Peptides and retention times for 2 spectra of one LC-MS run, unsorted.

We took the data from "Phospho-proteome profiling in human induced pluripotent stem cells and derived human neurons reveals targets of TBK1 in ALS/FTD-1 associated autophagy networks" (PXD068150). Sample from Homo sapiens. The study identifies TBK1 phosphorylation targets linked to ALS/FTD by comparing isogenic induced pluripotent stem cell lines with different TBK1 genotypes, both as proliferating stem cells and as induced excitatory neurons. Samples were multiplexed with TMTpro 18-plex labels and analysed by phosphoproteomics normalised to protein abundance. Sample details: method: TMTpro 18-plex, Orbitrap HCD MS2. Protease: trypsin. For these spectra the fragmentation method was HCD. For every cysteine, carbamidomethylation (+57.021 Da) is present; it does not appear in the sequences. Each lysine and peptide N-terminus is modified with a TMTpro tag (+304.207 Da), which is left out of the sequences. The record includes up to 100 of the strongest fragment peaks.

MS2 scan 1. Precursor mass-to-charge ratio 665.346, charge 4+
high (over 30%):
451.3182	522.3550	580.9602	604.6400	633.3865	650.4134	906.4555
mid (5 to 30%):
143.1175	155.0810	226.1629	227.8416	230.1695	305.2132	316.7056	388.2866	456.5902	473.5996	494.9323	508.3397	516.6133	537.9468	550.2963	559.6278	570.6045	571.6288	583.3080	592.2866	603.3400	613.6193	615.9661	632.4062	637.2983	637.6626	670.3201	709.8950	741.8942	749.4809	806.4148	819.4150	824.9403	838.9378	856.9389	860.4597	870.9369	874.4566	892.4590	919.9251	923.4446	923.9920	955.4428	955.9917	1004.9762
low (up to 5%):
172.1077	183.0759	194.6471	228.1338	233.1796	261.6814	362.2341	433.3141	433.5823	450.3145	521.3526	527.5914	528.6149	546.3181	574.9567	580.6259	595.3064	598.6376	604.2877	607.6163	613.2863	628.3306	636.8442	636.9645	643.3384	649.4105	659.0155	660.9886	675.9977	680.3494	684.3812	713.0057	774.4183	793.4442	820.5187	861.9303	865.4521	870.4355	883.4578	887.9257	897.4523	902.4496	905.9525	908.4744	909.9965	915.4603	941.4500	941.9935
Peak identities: 226.1629 [y1^2] | 228.1338 [int. VQ] | 261.6814 [y2^2] | 305.2132 [tag ion] | 433.3141 [a1] | 433.5823 [b5^3] | 451.3182 [y1] | 522.3550 [y2] | 527.5914 [b7^3] | 570.6045 [b8^3] | 613.6193 [b9^3] | 632.4062 [y3-18] | 633.3865 [y3-17] | 637.2983 [b10^3] | 650.4134 [y3] | 670.3201 [b11^3] | 684.3812 [b6-98^2] | 713.0057 [b12^3] | 741.8942 [b7-98^2] | 749.4809 [y4] | 806.4148 [b8-98^2] | 820.5187 [y5] | 870.9369 [b9-98^2] | 906.4555 [b10-98^2] | 919.9251 [b9^2] | 955.4428 [b10^2] | 955.9917 [b11-98^2] | 1004.9762 [b11^2]
Candidates, best first: {"RKM[Oxidation]EES[Phospho]DEEAVQAK": "very high, 99%"}
Recorded at 96.3 min

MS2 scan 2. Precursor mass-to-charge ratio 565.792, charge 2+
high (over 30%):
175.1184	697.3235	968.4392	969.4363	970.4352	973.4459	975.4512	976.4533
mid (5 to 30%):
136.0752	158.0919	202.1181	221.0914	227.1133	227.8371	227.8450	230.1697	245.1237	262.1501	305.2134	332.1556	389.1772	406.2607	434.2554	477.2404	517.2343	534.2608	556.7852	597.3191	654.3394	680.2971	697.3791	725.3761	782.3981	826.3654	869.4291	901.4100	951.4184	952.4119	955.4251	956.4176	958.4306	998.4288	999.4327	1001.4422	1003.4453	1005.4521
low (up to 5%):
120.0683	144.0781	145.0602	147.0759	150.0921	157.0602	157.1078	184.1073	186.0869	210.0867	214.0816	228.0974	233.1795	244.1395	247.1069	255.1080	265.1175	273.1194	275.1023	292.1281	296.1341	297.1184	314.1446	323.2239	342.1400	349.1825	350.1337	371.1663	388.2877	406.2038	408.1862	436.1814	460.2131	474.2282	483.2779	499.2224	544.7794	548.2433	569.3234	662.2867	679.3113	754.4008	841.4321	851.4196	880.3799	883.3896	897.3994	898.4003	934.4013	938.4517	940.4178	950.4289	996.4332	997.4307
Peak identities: 136.0752 [imm(Y)] | 157.1078 [y1-18] | 158.0919 [y1-17] | 175.1184 [y1] | 186.0869 [int. GAG] | 244.1395 [y2-18] | 245.1237 [y2-17] | 262.1501 [y2] | 273.1194 [int. GAGS] | 292.1281 [int. YGA] | 305.2134 [tag ion] | 332.1556 [y3-17] | 349.1825 [y3] | 389.1772 [y4-17] | 406.2038 [y4] | 406.2607 [a1] | 434.2554 [b1] | 460.2131 [y5-17] | 477.2404 [y5] | 517.2343 [y6-17] | 534.2608 [y6] | 556.7852 [precursor-18^2] | 569.3234 [a2] | 597.3191 [b2] | 654.3394 [b3] | 679.3113 [y7-18] | 680.2971 [y7-17] | 697.3235 [y7] | 697.3791 [a4] | 725.3761 [b4] | 754.4008 [a5] | 782.3981 [b5] | 841.4321 [a6] | 851.4196 [b6-18] | 869.4291 [b6] | 938.4517 [b7-18]
Candidates, best first: {"EYGAGSSR": "very high, 99%"}
Recorded at 69.6 min